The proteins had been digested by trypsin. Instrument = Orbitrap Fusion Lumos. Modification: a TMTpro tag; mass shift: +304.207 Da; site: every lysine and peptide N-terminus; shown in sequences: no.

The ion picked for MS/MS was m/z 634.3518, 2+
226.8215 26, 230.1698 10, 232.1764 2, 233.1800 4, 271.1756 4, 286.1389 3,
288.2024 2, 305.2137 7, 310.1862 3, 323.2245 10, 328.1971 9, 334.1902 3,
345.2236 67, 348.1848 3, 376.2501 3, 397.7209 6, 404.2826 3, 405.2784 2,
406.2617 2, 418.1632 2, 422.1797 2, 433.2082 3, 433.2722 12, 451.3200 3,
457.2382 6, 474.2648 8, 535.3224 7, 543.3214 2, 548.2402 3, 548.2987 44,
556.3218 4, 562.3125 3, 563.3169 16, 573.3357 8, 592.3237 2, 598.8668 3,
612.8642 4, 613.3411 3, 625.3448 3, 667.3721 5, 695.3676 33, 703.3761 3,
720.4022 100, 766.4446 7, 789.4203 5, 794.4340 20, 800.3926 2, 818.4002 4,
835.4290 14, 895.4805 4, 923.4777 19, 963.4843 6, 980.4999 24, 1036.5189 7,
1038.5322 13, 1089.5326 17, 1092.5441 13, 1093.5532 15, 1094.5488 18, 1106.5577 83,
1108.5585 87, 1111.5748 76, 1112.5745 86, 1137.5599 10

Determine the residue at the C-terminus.
Arginine (R)

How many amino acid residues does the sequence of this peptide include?
Length: 8 residues.

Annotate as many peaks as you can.
288.2024 y2 +IR, 345.2236 y3 +G, 474.2648 y4 +E, 573.3357 y5 +V, 720.4022 y6 +F, 835.4290 y7 +D, 433.2722 b1 +Q, 548.2987 b2 +D, 695.3676 b3 +F, 794.4340 b4 +V, 923.4777 b5 +E, 980.4999 b6 +G, 271.1756 y2-17, 328.1971 y3-17, 457.2382 y4-17, 703.3761 y6-17, 818.4002 y7-17, 405.2784 a1, 667.3721 a3, 766.4446 a4, 895.4805 a5, 625.3448 prec-18^2+, 286.1389 internal-VEG, 433.2082 internal-FVEG, 305.2137 tag ion

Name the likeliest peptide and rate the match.
QDFVEGIR
Probability: 0.99

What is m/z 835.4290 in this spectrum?
The annotation at m/z 835.4290 is y7, which stands for the last 7 residues (DFVEGIR), charge 1+.

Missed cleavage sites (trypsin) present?
No missed sites.

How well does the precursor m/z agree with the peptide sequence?
m/z (calc) = 634.3519; error = -0.2 ppm.